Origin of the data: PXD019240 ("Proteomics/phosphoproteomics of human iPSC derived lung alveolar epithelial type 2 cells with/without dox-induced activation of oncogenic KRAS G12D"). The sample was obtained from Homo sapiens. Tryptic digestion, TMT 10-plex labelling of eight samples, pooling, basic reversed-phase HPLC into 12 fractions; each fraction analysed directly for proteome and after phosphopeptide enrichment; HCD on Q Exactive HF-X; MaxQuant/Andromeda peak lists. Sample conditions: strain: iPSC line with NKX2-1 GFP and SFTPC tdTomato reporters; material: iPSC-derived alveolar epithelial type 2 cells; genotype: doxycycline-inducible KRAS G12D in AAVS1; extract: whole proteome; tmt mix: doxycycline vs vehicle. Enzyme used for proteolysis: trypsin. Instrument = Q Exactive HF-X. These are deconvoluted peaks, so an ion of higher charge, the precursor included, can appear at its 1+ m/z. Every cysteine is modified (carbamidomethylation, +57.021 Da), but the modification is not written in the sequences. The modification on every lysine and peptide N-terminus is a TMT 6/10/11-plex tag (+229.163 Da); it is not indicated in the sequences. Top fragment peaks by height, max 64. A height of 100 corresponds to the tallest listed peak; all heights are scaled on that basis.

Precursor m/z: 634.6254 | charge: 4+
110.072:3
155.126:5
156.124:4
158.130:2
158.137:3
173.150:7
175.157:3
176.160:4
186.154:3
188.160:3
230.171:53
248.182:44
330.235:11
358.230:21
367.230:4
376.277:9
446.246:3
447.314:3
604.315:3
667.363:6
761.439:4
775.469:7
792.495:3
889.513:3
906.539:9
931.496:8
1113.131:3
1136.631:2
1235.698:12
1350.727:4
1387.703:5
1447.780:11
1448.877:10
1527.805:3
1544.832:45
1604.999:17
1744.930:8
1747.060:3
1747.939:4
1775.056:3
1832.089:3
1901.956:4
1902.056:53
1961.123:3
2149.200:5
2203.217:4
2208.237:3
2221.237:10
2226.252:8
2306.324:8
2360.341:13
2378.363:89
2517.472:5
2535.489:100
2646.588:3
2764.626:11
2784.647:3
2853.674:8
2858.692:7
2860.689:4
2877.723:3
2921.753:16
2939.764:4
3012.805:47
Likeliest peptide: SETGVLDKKEGEQAK - 90%
Mods: only the fixed ones
Calculated monoisotopic mass: 2534.4727 Da
Intensity explained: 27%
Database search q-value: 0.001
Source protein: Volume-regulated anion channel subunit LRRC8A (LRRC8A, Q8IWT6)
Position in protein: 227-241
Precursor neutral mass: 2534.472 Da
Stretches of unproven order: S1-E2, T3-G4, V5-D7, K8-E10
Matched peaks:
110.072:3 unassigned
155.126:5 unassigned
156.124:4 unassigned
158.130:2 unassigned
158.137:3 unassigned
173.150:7 unassigned
175.157:3 unassigned
176.160:4 unassigned
186.154:3 unassigned
188.160:3 unassigned
230.171:53 cleaved tag
248.182:44 unassigned
330.235:11 unassigned
358.230:21 unassigned
367.230:4 unassigned
376.277:9 y1
446.246:3 b2
447.314:3 y2
604.315:3 b4
667.363:6 unassigned
761.439:4 y5
775.469:7 unassigned
792.495:3 unassigned
889.513:3 unassigned
906.539:9 unassigned
931.496:8 b7
1113.131:3 unassigned
1136.631:2 unassigned
1235.698:12 unassigned
1350.727:4 unassigned
1387.703:5 unassigned
1447.780:11 unassigned
1448.877:10 unassigned
1527.805:3 unassigned
1544.832:45 unassigned
1604.999:17 y8
1744.930:8 unassigned
1747.060:3 a10
1747.939:4 unassigned
1775.056:3 b10
1832.089:3 b11
1901.956:4 unassigned
1902.056:53 unassigned
1961.123:3 b12
2149.200:5 unassigned
2203.217:4 unassigned
2208.237:3 unassigned
2221.237:10 unassigned
2226.252:8 unassigned
2306.324:8 unassigned
2360.341:13 unassigned
2378.363:89 unassigned
2517.472:5 unassigned
2535.489:100 prec
2646.588:3 unassigned
2764.626:11 unassigned
2784.647:3 unassigned
2853.674:8 unassigned
2858.692:7 unassigned
2860.689:4 unassigned
2877.723:3 unassigned
2921.753:16 unassigned
2939.764:4 unassigned
3012.805:47 unassigned